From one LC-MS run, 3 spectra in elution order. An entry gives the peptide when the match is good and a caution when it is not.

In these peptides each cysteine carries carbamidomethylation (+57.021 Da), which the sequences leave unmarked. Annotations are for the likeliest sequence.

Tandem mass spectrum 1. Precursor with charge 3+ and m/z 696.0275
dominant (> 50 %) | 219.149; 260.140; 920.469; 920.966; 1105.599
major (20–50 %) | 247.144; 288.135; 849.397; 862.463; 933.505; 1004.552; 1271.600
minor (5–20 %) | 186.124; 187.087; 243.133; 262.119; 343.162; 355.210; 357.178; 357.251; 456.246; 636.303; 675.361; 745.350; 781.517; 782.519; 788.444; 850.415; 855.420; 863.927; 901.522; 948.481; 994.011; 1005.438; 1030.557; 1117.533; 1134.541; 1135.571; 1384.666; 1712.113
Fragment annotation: 219.149 -> a2, 247.144 -> b2, 343.162 -> int. ENV, 355.210 -> y3, 357.178 -> int. LEN, 456.246 -> int. LENV, 636.303 -> y11^2, 849.397 -> y7, 855.420 -> y15-NH3^2, 863.927 -> y15^2, 920.469 -> y16^2, 920.966 -> y16^2+i, 948.481 -> y8, 994.011 -> y17^2, 1117.533 -> y10-NH3, 1134.541 -> y10, 1271.600 -> y11, 1384.666 -> y12
Peptide matches:
* VFLENVIHDAVTYTEHAK | 75%

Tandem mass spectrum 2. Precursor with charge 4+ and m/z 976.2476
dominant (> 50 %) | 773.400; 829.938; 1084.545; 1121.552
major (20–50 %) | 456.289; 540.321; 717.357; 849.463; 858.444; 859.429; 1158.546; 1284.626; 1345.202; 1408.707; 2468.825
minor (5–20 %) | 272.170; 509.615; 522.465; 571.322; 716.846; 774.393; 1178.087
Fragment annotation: 272.170 -> y2, 456.289 -> y4, 540.321 -> b5, 571.322 -> y5, 716.846 -> b14^2, 773.400 -> b15^2, 829.938 -> b16^2, 849.463 -> b8, 858.444 -> y7, 1084.545 -> y9, 1121.552 -> y22^2, 1178.087 -> y23^2, 1284.626 -> y11, 1408.707 -> b29^2
Peptide matches:
* AQALRPPDGPGWDALLPSPAHGSPGAVAEPETWDLAPR picked at isotope +2 | 90%
Modifications: none
Calculated monoisotopic mass: 3898.9391 Da
Backbone bonds with an ion: 11 of 37
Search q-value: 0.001

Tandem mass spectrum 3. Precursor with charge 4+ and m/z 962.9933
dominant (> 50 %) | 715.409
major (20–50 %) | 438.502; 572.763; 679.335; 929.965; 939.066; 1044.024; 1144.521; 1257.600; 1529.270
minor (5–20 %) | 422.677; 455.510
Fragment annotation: 572.763 -> b11^2, 715.409 -> y7, 929.965 -> y17^2, 1044.024 -> y19^2, 1144.521 -> b11, 1257.600 -> b12
Peptide matches:
* ATDADRESNALLVYQIVEPSVHNYFAIDPTTGAIR picked at isotope +2 | 60%

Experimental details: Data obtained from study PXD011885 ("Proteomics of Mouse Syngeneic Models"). Material from Mus musculus was analysed. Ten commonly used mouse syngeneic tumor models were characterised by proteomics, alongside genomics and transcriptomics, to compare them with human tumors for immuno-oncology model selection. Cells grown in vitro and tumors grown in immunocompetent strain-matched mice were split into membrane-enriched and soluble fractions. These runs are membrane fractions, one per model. Conditions of this sample: strain: LLCsr; tumor type: lung cancer; extract: membrane-enriched fraction. The enzyme used for digestion was trypsin. Spectra were acquired by HCD fragmentation; the instrument was Q Exactive.